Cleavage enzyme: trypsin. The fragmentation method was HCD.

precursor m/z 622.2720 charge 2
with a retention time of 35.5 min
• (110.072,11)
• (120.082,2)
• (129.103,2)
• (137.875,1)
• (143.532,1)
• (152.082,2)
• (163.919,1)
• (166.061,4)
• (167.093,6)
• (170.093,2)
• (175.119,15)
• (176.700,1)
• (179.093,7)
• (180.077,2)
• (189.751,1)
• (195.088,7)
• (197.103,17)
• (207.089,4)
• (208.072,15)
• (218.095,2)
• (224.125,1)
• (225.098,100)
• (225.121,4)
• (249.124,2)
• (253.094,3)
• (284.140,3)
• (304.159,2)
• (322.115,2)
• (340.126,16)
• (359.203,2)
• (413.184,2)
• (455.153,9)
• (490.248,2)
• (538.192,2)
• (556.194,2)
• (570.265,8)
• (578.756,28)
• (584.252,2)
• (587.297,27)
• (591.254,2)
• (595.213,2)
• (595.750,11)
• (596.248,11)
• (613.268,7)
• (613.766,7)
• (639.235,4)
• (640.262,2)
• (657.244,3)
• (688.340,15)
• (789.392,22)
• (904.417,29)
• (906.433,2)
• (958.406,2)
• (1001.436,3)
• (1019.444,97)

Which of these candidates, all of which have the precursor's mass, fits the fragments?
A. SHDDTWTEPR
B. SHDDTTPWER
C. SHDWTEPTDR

The answer is B.

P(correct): 99%
Peak assignments:
225.098 b(2)
1019.444 y(8)
904.417 y(7)
578.756 y(9)++
587.297 y(4)
789.392 y(6)
197.103 a(2)
340.126 b(3)
688.340 y(5)
175.119 y(1)
110.072 immonium H
455.153 b(4)
570.265 y(4)-NH3
613.766 parent-NH3++
613.268 parent-H2O++
639.235 b(6)-H2O
207.089 b(2)-H2O
253.094 internal HD
1001.436 y(8)-H2O
657.244 b(6)
284.140 internal PW
490.248 y(3)
556.194 b(5)
538.192 b(5)-H2O
322.115 b(3)-H2O
413.184 internal PWE
304.159 y(2)